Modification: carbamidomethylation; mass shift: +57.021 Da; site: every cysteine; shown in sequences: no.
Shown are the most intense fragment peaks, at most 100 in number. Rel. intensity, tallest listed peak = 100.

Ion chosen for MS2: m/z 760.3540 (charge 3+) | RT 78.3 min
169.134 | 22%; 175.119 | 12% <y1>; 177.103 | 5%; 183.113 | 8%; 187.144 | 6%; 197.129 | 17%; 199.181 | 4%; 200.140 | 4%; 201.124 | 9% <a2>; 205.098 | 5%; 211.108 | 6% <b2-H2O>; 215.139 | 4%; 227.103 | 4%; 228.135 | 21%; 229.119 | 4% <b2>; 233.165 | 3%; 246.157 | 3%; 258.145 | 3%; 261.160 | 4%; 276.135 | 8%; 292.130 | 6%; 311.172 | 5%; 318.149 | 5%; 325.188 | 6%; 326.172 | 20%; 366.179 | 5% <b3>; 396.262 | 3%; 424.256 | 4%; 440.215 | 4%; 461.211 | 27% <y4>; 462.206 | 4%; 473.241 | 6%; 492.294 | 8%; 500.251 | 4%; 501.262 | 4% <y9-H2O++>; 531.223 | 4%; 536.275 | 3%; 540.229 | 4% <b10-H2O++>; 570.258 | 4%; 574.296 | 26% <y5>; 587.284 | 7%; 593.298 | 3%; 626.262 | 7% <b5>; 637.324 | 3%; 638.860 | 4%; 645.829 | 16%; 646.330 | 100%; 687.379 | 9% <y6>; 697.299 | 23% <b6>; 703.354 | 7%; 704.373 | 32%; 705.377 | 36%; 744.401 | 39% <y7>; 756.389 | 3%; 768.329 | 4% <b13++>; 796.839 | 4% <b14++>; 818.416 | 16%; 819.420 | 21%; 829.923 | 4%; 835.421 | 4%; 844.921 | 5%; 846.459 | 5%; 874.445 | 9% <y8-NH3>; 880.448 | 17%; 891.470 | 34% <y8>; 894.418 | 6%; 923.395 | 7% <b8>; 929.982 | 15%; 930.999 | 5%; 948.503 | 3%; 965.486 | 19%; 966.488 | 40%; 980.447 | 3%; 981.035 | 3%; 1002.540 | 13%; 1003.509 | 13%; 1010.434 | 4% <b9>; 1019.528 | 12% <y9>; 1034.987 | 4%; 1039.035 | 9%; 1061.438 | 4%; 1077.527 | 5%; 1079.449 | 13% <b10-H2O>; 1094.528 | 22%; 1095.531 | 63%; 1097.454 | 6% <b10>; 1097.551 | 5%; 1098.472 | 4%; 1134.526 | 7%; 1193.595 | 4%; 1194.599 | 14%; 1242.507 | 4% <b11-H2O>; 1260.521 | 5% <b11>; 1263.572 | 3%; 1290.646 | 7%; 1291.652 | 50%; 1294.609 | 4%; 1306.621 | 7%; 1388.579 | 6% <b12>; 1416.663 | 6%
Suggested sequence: DLHMEAPESSYQFGIIGNDR (confidence 99%)
PTMs: none
Monoisotopic mass: 2278.0324 Da
Precursor neutral mass: 2278.040 Da
Order taken from the database: D1-L2, M4-E5, P7-E8, G17-D19
Likely co-fragmented peptide: INPVEFNPDFVAR, charge 2, m/z 759.39; its peaks: b2 228.14, y2 246.16, b3 325.19, b4 424.26, y4 492.29, y6 704.37, y7 818.42, y8 965.49, y9 1094.53, y10 1193.60, y11 1290.65

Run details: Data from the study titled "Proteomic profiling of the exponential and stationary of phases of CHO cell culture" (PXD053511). Sample origin: Cricetulus griseus. Experimental condition: strain: CHO-K1GS (non-antibody producing); material: cell pellet; medium: CD FortiCHO with 4 mM L-glutamine; treatment: cycloheximide before harvest; dose: 100 µg/ml for 5 min; time: 96 h (exponential phase). Enzyme used for proteolysis: trypsin. The instrument was Orbitrap Eclipse, and the fragmentation method was HCD.